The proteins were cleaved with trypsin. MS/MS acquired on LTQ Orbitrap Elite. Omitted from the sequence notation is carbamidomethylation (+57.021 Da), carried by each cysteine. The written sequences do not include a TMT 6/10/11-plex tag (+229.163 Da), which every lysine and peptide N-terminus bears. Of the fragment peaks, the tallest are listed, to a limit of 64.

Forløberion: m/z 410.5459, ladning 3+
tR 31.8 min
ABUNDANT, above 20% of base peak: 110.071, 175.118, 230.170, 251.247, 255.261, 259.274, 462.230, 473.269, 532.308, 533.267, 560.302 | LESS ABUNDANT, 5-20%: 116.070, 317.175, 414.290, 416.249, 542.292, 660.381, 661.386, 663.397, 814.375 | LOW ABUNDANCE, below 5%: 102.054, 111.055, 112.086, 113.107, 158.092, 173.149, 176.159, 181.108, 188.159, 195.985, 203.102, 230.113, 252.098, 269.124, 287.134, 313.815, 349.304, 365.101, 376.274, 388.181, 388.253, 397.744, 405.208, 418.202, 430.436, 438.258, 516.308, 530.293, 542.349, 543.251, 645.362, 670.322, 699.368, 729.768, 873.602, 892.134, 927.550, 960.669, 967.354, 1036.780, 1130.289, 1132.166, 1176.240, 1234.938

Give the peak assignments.
175.118 -> y1 +R, 405.208 -> y3 +TE, 462.230 -> y4 +G, 533.267 -> y5 +A, 670.322 -> y6 +H, 814.375 -> y8 +GS, 416.249 -> b1 +W, 473.269 -> b2 +G, 560.302 -> b3 +S, 158.092 -> y1-17, 287.134 -> y2-17, 388.181 -> y3-17, 542.292 -> b3-18, 388.253 -> a1, 532.308 -> a3, 230.113 -> int AGT, 102.054 -> imm E, 110.071 -> imm H, 112.086 -> imm R-17, 230.170 -> cleaved tag

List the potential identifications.
  WGSHAGTER, confident, 99%

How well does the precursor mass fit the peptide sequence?
With a calculated m/z of 410.5457, the error comes to +0.6 ppm.

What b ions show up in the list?
b1, b2 and b3.

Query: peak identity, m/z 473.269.
That peak, m/z 473.269, is b2: the first 2 residues (WG), charge 1+.

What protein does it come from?
Novel STAND NTPase 3 domain-containing protein (MGAL_10B011578, A0A8B6DXU5), residues 193 to 201.